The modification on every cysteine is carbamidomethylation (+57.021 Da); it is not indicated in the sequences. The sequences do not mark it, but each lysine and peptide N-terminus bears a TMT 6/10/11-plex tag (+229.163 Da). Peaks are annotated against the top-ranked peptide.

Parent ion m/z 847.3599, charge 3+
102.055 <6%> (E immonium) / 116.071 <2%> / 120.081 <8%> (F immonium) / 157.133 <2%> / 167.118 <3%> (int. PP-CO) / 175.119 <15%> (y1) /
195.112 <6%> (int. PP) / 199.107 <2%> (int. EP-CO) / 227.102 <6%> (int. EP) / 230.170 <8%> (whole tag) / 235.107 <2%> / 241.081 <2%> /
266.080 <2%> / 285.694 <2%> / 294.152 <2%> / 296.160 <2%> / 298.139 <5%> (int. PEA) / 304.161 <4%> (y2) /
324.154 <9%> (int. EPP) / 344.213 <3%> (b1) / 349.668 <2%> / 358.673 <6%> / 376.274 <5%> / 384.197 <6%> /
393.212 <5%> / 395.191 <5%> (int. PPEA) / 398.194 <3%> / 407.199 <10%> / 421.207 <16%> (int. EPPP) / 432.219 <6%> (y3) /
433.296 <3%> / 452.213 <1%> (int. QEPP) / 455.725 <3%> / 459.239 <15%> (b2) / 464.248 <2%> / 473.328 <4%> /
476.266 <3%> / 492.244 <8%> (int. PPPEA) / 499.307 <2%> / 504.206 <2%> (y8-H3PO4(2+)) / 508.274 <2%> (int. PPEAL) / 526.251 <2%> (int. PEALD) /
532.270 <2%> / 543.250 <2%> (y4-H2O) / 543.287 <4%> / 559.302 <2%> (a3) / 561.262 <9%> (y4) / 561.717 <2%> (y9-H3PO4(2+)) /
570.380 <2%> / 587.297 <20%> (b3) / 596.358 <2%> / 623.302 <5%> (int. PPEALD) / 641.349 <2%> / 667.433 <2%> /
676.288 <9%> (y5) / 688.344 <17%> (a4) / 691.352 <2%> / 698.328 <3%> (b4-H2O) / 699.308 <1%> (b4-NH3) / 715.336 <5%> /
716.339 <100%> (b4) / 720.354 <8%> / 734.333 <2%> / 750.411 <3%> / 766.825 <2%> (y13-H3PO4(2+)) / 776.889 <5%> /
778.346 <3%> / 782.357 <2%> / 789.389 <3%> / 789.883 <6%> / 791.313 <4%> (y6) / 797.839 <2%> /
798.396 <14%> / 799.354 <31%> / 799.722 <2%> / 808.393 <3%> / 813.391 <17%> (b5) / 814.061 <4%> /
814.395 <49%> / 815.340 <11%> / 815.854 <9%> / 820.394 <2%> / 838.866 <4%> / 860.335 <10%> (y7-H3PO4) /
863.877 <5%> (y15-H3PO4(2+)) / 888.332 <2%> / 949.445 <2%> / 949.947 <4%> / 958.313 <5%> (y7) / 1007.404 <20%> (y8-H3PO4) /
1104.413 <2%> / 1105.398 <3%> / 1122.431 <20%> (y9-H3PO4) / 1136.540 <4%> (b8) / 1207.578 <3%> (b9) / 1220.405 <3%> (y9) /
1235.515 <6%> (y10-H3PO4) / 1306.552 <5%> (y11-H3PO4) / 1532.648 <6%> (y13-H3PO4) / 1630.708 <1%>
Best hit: NDQEPPPEALDFS(ph)DDEQER (prob. 99%)
Precursor mass error: -0.5 ppm | Matched intensity: 61% | Cleavages seen: 15 of 18 | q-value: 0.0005 | Protein's organism: Danio rerio

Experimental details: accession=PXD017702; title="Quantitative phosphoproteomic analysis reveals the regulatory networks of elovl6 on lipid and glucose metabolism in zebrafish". The sample was prepared from Danio rerio. The study asks how loss of the fatty acid elongase elovl6 rewires lipid and glucose metabolism in zebrafish liver. Livers of wild-type and elovl6 knockout fish (three fish pooled per sample, three samples per genotype) were analysed by transcriptomics, TMT proteomics and TMT phosphoproteomics. These runs are high-pH fractions of one TMT-labelled, phosphopeptide-enriched pool holding both genotypes. The sample: material: liver; extract: IMAC phosphopeptide enrichment; tmt mix: wild type and elovl6 knockout livers. Protease: trypsin. Tandem mass spectra were obtained on Q Exactive Plus by means of HCD fragmentation.